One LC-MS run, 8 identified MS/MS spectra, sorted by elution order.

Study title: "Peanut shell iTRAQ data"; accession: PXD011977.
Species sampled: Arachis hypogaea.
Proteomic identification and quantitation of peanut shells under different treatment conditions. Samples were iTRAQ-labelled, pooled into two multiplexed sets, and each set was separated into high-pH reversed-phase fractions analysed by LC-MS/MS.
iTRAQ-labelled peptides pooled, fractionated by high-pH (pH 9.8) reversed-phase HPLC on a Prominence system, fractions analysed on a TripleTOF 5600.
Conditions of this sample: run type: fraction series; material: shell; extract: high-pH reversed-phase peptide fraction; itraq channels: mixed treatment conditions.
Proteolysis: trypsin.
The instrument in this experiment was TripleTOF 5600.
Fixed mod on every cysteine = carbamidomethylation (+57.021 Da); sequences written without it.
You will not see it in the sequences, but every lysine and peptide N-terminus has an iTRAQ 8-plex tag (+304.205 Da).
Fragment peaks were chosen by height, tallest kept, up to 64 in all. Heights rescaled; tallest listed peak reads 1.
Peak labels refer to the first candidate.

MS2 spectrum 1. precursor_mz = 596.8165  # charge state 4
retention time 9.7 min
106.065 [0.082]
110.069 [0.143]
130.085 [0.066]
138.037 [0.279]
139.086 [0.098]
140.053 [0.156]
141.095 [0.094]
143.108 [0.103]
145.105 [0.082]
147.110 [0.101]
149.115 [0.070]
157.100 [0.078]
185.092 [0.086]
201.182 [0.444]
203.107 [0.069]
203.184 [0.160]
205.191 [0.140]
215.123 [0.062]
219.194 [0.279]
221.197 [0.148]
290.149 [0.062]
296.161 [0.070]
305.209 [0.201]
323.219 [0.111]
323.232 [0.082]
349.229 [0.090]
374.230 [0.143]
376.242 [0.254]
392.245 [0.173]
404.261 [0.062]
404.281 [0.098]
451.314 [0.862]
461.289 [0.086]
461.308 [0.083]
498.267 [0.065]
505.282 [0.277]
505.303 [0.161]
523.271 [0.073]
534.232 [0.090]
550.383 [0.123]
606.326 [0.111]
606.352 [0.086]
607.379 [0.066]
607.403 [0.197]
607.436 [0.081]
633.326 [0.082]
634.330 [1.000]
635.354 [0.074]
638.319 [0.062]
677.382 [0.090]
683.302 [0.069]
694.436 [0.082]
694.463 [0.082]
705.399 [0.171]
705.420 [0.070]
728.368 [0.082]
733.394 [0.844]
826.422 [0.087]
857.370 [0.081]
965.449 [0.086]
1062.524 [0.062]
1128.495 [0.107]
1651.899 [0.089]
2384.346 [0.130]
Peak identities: 305.209 = cleaved tag; 376.242 = b1; 451.314 = y1; 505.282 = b2; 550.383 = y2; 606.326 = a3; 607.403 = y3; 634.330 = b3; 694.436 = y4; 705.399 = a4; 733.394 = b4; 826.422 = y13^2
Call: AEEVPPTTTTEETSGVK
Est. probability: 0.90

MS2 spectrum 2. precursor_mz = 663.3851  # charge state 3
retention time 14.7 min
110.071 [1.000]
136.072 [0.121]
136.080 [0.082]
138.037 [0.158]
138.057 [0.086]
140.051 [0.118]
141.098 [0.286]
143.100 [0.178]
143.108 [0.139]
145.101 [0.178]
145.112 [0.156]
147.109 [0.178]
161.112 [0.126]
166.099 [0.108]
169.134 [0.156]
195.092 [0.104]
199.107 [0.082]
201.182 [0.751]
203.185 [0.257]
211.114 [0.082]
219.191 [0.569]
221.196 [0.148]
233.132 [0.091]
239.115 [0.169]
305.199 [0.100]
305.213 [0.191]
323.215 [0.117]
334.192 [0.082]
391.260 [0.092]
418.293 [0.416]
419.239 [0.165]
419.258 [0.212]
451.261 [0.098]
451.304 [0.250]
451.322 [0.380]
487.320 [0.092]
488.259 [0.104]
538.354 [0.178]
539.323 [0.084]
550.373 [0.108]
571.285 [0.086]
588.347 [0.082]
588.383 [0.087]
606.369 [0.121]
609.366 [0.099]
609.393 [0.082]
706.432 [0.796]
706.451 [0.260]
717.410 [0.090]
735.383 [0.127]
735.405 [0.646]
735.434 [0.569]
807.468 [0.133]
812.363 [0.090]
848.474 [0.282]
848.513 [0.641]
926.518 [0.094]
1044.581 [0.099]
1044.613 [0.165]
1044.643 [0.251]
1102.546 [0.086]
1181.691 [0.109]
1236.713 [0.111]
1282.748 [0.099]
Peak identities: 110.071 = immonium H; 305.199 = y3^2; 305.213 = cleaved tag; 334.192 = internal PVH; 418.293 = b1; 451.322 = y1; 487.320 = b2-18; 538.354 = y2; 606.369 = b3; 609.393 = y3; 706.432 = y4; 717.410 = b4-18; 735.405 = b4; 848.513 = b5; 926.518 = y6-18; 1044.613 = b7; 1181.691 = b8; 1236.713 = y9-17; 1282.748 = b9
Call: LSTEIPVHTPASK
Est. probability: 0.99

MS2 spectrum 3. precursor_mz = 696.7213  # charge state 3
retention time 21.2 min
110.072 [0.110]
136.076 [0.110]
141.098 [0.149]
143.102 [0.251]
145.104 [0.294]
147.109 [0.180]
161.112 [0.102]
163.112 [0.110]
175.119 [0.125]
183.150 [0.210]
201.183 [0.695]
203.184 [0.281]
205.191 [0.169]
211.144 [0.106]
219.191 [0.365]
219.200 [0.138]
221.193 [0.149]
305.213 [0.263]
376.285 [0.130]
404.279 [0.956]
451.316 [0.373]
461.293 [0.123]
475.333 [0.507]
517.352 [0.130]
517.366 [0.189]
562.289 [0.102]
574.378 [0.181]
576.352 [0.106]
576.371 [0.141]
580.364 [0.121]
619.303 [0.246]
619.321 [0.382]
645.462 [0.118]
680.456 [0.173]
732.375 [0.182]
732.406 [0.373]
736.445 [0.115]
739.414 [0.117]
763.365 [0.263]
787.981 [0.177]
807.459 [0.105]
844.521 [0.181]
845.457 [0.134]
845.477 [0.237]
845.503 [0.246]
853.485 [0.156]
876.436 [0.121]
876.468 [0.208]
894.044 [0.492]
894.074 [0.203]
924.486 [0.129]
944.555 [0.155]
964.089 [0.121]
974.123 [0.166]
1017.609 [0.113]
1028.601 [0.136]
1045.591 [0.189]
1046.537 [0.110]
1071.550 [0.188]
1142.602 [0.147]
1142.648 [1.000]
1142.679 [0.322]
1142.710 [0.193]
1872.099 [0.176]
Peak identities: 136.076 = immonium Y; 305.213 = cleaved tag; 451.316 = y1; 576.371 = b3; 580.364 = y2; 736.445 = y4; 853.485 = b5; 1017.609 = y7; 1071.550 = b7
Call: ASIYNAM(ox)PLAGVEK
Est. probability: 0.90

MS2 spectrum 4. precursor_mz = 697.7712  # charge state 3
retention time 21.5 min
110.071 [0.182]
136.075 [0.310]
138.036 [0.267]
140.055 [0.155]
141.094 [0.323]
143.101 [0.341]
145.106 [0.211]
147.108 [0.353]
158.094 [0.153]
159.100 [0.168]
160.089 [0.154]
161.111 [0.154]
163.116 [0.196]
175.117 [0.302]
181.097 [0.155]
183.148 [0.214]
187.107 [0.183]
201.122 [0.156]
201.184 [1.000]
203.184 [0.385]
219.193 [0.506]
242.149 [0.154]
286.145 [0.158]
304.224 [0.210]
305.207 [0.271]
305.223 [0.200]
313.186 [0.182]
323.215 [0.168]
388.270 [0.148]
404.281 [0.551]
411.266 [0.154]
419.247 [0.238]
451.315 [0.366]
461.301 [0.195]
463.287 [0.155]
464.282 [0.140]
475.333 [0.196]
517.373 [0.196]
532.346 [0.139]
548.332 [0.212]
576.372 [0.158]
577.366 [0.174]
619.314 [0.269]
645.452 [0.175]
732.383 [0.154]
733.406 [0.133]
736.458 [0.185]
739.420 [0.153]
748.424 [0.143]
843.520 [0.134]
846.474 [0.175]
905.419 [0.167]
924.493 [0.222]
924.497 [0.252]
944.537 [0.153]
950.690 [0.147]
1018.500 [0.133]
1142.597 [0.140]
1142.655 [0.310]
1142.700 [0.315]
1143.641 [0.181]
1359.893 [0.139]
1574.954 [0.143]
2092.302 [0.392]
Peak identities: 158.094 = y1-17; 175.117 = y1; 404.281 = b1; 475.333 = b3^2; 517.373 = b2; 619.314 = y7; 944.537 = y10; 1142.655 = y12; 1359.893 = b7; 1574.954 = y13
Call: VIKPTVLIGSSGVGR
Est. probability: 0.99

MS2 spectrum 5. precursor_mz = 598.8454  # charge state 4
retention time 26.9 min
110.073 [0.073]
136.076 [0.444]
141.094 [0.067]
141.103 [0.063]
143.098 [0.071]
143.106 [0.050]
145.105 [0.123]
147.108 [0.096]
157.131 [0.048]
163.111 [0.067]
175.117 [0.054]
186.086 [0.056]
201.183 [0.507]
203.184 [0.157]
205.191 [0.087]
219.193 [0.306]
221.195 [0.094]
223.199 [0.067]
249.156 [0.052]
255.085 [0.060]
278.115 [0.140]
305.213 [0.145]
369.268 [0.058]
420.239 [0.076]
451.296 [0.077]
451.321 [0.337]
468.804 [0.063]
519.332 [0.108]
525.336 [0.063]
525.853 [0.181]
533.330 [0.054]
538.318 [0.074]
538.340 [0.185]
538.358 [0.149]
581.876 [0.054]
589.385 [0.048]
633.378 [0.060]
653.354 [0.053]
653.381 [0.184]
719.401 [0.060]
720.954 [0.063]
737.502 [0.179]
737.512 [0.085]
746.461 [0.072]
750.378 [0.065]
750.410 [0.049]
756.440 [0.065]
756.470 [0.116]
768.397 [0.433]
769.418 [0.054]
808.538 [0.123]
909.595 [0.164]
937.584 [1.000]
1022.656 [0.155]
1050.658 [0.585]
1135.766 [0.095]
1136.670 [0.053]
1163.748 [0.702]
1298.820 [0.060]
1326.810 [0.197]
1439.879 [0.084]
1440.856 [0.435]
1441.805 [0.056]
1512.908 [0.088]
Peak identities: 136.076 = immonium Y; 186.086 = internal NA; 451.321 = y1; 538.358 = y2; 653.381 = y3; 719.401 = y10-18^2; 737.512 = b1; 750.378 = y4-18; 756.470 = b8^2; 768.397 = y4; 808.538 = b2; 909.595 = a3; 937.584 = b3; 1050.658 = b4; 1163.748 = b5; 1298.820 = a6; 1326.810 = b6; 1440.856 = b7
Call: KAEILYNAIDDSK
Est. probability: 0.99

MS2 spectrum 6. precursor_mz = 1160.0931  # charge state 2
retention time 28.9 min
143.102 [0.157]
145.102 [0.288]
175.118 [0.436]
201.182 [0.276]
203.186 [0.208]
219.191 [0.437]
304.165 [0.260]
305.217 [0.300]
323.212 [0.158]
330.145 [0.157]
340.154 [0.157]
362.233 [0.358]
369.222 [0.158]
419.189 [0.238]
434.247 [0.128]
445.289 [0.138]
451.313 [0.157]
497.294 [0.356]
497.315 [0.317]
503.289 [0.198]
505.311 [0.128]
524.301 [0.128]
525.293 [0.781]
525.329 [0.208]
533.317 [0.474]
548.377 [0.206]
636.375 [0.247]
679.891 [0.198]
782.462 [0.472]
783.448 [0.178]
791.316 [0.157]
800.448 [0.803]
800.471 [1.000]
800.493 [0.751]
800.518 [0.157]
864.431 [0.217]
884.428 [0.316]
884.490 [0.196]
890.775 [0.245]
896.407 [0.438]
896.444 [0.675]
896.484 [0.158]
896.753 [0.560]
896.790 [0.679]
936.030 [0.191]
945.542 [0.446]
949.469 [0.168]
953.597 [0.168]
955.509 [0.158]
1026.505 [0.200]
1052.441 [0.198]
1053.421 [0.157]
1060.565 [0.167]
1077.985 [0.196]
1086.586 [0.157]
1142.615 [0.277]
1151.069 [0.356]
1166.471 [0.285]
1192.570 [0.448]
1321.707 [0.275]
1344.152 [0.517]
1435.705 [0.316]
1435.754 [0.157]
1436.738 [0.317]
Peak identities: 175.118 = y1; 362.233 = b1; 497.294 = a2; 503.289 = y4; 525.293 = b2; 782.462 = y7-18; 800.471 = y7; 884.428 = b5; 1026.505 = b7; 1151.069 = precursor-18^2; 1192.570 = y10; 1435.705 = y13
Call: GYPFDAATYNDPSIISQR
Est. probability: 0.90

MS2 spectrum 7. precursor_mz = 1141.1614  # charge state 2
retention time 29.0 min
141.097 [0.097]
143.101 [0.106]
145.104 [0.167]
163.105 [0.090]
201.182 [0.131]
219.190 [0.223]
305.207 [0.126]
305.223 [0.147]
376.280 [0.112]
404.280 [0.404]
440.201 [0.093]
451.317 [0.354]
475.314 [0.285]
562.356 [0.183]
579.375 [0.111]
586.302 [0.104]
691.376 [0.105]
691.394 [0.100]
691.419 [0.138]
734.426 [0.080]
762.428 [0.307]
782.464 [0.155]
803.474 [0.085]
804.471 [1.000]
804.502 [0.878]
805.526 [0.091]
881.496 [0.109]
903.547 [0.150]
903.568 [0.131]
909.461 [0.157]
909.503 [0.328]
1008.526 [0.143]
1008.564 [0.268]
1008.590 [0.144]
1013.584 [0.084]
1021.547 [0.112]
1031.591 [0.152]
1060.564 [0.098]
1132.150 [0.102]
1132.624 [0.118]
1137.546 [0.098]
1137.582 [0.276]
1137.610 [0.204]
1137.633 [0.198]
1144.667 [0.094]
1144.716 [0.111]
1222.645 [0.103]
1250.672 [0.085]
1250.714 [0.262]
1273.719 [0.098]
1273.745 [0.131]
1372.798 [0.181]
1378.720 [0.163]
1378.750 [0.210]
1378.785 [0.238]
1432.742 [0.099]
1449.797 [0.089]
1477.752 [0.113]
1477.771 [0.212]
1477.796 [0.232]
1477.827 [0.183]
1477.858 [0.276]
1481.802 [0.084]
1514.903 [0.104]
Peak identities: 376.280 = a1; 404.280 = b1; 451.317 = y1; 475.314 = b2; 562.356 = b3; 579.375 = y2; 691.394 = b4; 762.428 = b5; 804.502 = y4; 903.547 = y5; 909.503 = b6; 1008.564 = b7; 1132.150 = precursor-18^2; 1132.624 = precursor-17^2; 1137.610 = b8; 1144.716 = y7; 1250.714 = b9; 1273.745 = y8; 1372.798 = y9; 1378.750 = b10; 1477.827 = b11
Call: VASEAFVEIQVPQQK
Est. probability: 0.99

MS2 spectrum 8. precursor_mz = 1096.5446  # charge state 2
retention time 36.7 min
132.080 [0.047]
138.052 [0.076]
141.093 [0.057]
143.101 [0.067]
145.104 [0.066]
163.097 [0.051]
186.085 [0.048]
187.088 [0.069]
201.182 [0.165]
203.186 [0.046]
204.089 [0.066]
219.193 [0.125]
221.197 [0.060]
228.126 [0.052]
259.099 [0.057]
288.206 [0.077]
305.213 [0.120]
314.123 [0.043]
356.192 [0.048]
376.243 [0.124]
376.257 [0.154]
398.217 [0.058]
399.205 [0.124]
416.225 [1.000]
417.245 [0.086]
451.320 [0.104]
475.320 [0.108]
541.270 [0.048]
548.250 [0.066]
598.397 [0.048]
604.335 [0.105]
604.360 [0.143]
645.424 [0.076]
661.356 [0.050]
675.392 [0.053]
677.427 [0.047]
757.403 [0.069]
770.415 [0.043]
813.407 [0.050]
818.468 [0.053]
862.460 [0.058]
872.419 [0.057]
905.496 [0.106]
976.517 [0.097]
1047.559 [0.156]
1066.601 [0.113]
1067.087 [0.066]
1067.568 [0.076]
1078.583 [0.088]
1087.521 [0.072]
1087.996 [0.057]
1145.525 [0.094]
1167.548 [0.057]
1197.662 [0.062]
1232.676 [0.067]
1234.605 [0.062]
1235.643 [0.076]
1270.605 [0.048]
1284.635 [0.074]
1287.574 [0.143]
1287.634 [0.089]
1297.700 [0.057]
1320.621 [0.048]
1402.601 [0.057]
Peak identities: 305.213 = cleaved tag; 376.257 = b1; 398.217 = y4-18; 399.205 = y4-17; 416.225 = y4; 475.320 = b2; 604.360 = b3; 872.419 = y8; 976.517 = b6; 1047.559 = b7; 1087.521 = precursor-18^2; 1145.525 = y10; 1270.605 = y12-17
Call: AVEWDAAWSNNLDPSGR
Est. probability: 0.90